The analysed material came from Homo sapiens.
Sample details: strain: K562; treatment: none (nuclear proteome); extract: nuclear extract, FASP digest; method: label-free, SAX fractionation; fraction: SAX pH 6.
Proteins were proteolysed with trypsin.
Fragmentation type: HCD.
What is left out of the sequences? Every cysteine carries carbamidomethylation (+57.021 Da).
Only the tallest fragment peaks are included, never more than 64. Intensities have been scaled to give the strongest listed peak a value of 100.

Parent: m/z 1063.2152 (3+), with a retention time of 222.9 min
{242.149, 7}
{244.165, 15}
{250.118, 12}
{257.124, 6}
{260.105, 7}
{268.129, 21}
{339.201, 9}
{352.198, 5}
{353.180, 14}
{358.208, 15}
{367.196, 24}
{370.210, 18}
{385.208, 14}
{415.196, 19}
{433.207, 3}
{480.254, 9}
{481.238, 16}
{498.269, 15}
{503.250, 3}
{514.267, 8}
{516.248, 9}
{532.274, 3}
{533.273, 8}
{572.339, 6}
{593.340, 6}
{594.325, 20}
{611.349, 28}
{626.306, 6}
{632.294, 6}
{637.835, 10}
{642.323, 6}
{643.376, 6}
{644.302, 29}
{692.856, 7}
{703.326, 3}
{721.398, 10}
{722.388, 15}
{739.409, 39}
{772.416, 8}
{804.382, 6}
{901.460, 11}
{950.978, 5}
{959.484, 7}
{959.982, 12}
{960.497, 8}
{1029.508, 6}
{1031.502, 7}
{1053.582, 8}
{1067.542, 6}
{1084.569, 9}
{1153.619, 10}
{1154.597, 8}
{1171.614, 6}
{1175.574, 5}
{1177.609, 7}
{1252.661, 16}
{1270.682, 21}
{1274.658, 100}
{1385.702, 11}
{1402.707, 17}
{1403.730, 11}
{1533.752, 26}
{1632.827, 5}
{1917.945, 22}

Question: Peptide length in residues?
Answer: Peptide length = 28 residues.

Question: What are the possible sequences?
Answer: QIQQIQPTFSVPTSVMQPIYEEATLNPK
Confidence: 0.99
Other contenders: none in contention

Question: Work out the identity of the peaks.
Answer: b2 (242.149) | y2 (244.165) | QQ internal (257.124) | MQ internal (260.105) | IQP internal (339.201) | b3-18 (352.198) | b3-17 (353.180) | y3 (358.208) | b3 (370.210) | SVPT internal (385.208) | PTFS internal (433.207) | b4-18 (480.254) | b4-17 (481.238) | b4 (498.269) | PIYE internal (503.250) | PTSVM internal (516.248) | PTFSV internal (532.274) | y5 (572.339) | b5-18 (593.340) | b5-17 (594.325) | b5 (611.349) | PIYEE internal (632.294) | y11^2 (637.835) | y6 (643.376) | PTSVMQ internal (644.302) | y12-18^2 (692.856) | PIYEEA internal (703.326) | b6-18 (721.398) | b6-17 (722.388) | b6 (739.409) | y7 (772.416) | y8 (901.460) | y17-17^2 (950.978) | y17^2 (959.484) | y17^2 M+1 (959.982) | b9-17 (1067.542) | b9 (1084.569) | b10 (1171.614) | y10 (1177.609) | b11-18 (1252.661) | b11 (1270.682) | y11 (1274.658) | y12-17 (1385.702) | y12 (1402.707) | y13 (1533.752) | y14 (1632.827) | y17 (1917.945)

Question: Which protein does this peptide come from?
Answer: Chromodomain-helicase-DNA-binding protein 9 (CHD9, Q3L8U1), residues 1800 to 1827.

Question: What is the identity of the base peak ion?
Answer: Identity of m/z 1274.658: y11 - the last 11 residues (PIYEEATLNPK), charge 1+.

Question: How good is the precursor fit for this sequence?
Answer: The theoretical value, m/z 1063.2163, yields a relative error of -1.0 ppm.

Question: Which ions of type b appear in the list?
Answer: b2, b3, b4, b5, b6, b9, b10 and b11.